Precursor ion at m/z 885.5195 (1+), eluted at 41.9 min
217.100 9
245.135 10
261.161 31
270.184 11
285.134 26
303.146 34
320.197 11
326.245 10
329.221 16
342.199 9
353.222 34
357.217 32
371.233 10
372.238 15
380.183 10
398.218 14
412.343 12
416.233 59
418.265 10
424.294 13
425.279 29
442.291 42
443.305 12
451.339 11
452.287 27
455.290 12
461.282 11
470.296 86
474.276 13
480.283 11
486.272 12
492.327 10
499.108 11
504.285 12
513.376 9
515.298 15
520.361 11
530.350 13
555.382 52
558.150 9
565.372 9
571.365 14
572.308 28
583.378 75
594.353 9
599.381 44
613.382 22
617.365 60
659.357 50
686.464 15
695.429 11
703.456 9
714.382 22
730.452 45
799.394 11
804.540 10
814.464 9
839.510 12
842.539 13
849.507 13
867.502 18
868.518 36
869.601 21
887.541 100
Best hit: LLSGVLFH (very strong)
Chemical formula: C43H68N10O10; Theoretical neutral mass: 884.5120 Da; Error: +0.3 ppm; Explained intensity: 46%; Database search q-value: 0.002; Protein match: Mannosyl-oligosaccharide 1,2-alpha-mannosidase IA (MAN1A1, P33908); Protein positions: 68-75; Species: Homo sapiens; Precursor neutral mass: 884.512 Da; Residues the ladder does not order: none
Peak labels: 470.30 [b5]; 583.38 [b6]; 416.23 [y3]; 555.38 [a6]; 659.36 [y6]; 730.45 [b7]; 868.52 [p-NH3]; 353.22 [b4-H2O]; 303.15 [y2]; 357.22 [int LSGV]; 572.31 [y5]; 452.29 [b5-H2O]; 285.13 [y2-H2O]; 867.50 [p-H2O]; 515.30 [y4]; 398.22 [y3-H2O]; 270.18 [int GVL]; 371.23 [b4]; 565.37 [b6-H2O]

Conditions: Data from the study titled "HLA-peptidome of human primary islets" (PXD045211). The sample analysed here came from Homo sapiens. Experimental condition: material: pancreatic islets; clinical group: non-diabetic donor; treatment: none (untreated); extract: HLA class I-bound peptides (W6/32 immunoprecipitation). No protease was added before measurement. MS used: timsTOF SCP.